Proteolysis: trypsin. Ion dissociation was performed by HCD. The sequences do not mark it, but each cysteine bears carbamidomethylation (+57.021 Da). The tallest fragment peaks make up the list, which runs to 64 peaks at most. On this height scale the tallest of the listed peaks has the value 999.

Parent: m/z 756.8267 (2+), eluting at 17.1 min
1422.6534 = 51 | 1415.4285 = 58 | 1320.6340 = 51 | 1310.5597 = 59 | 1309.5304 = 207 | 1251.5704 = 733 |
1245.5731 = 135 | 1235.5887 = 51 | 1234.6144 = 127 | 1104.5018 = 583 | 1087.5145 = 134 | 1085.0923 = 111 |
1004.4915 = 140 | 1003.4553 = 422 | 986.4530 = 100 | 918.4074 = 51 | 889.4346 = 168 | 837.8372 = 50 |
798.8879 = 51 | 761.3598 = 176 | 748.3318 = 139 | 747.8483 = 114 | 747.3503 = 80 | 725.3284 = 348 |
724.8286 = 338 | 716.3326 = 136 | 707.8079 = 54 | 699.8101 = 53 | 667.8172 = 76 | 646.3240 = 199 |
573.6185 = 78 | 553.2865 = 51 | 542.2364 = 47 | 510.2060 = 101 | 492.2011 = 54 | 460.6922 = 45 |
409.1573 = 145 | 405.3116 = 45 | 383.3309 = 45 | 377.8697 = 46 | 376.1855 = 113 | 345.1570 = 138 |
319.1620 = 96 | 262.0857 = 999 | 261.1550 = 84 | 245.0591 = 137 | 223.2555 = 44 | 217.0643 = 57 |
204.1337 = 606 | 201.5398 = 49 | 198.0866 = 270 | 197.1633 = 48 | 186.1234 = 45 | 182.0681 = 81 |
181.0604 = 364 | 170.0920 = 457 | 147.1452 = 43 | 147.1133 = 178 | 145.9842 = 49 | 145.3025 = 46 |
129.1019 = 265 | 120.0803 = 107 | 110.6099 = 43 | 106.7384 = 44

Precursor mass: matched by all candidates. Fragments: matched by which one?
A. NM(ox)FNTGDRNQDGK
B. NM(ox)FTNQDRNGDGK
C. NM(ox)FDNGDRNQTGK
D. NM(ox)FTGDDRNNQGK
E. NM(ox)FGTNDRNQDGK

B. Number of matched b and y ions: 9 for A, 14 for B, 8 for C, 10 for D and 9 for E.

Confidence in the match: very high, 99%
Assignments: {"262.0857": "b(2)", "1251.5704": "y(11)", "204.1337": "y(2)", "1104.5018": "y(10)", "1003.4553": "y(9)", "725.3284": "prec-CH4SO^2+ 13C", "724.8286": "prec-CH4SO^2+", "198.0866": "b(2)-CH4SO", "129.1019": "y(1)-H2O", "1309.5304": "b(11)", "646.3240": "y(6)", "147.1133": "y(1)", "761.3598": "y(7)", "409.1573": "b(3)", "345.1570": "b(3)-CH4SO", "245.0591": "b(2)-NH3", "376.1855": "y(4)", "120.0803": "imm. F", "510.2060": "b(4)", "319.1620": "y(3)", "699.8101": "y(12)^2+", "186.1234": "y(2)-H2O"}